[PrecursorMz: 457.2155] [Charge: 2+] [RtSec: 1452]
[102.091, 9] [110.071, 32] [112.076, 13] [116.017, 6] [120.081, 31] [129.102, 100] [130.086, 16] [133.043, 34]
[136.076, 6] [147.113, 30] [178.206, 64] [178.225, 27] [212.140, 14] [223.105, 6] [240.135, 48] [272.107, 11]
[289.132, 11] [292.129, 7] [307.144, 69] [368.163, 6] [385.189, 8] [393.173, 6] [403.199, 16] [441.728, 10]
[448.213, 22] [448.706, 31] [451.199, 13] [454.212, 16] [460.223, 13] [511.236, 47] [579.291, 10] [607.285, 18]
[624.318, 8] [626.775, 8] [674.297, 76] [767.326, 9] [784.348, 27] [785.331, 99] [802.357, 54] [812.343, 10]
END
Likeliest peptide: KQ[-17.0265]YGFC[+57.0215]K
Estimated probability: 60%
Fragment annotation: y1 = 147.113 | y2 = 307.144 | y3 = 454.212 | y4 = 511.236 | y5 = 674.297 | y6 = 785.331 | y6^2 = 393.173 | b2 = 240.135 | b3 = 403.199 | b4 = 460.223 | b5 = 607.285 | b6 = 767.326 | y1-H2O = 129.102 | y1-NH3 = 130.086 | y2-H2O = 289.132 | b2-NH3 = 223.105 | b3-H2O = 385.189 | a2 = 212.140 | a5 = 579.291 | prec-H2O^2 = 448.213 | prec-NH3^2 = 448.706 | YGF internal = 368.163 | immonium F = 120.081 | immonium C(cam) = 133.043 | immonium Y = 136.076

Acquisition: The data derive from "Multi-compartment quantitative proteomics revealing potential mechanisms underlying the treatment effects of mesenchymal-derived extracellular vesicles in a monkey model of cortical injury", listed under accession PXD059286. The biological source of the sample is Macaca mulatta. Sample conditions: material: depleted plasma; health: cortical injury of primary motor cortex; time: 14 days after injury (before second infusion). Digested with trypsin. Precursors were fragmented using HCD; instrument: Orbitrap Fusion Lumos.